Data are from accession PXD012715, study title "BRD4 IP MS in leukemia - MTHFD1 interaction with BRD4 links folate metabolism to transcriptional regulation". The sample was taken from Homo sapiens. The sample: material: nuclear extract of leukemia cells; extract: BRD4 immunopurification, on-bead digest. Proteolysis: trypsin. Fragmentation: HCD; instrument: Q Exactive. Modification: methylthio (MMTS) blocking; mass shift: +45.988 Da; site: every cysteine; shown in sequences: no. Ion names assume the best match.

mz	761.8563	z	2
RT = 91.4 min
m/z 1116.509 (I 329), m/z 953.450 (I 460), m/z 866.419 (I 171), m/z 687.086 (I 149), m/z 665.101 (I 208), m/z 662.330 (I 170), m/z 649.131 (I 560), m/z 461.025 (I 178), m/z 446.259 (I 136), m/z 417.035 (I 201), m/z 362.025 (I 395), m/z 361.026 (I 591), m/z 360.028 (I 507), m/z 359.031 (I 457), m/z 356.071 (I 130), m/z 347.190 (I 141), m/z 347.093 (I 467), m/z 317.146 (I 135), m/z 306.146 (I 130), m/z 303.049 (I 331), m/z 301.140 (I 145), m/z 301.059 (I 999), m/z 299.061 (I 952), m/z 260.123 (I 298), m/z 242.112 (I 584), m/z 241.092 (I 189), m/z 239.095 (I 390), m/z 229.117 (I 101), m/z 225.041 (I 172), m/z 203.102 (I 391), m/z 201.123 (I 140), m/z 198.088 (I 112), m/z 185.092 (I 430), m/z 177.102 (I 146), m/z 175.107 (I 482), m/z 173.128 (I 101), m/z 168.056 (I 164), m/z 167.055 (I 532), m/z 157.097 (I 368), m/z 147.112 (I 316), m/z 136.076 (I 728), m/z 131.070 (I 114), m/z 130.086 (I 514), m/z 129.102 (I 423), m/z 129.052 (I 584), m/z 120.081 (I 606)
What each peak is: [(136.076, "imm(Y)"), (120.081, "imm(F)"), (242.112, "b3-H2O"), (130.086, "y1-NH3"), (175.107, "a2"), (953.450, "y9"), (185.092, "b2-H2O"), (129.102, "y1-H2O"), (203.102, "b2"), (1116.509, "y10"), (147.112, "y1"), (260.123, "b3"), (866.419, "y8"), (662.330, "y6"), (347.190, "y3"), (446.259, "y4")]
Rank 1: TTGFYSGFSEVAEK
Conf.: 99%
Other contenders: none
Mods: none; Elemental formula: C69H99N15O24; Error: -0.5 ppm; Backbone bonds with an ion: 9 of 13; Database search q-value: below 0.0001; Source protein: AT-rich interactive domain-containing protein 4B (ARID4B, Q4LE39); Position in protein: 891-904; Protein's organism: Homo sapiens; Neutral mass: 1521.698 Da; Order not fixed by the main ion series: G7-F8, S9-E10, A12-E13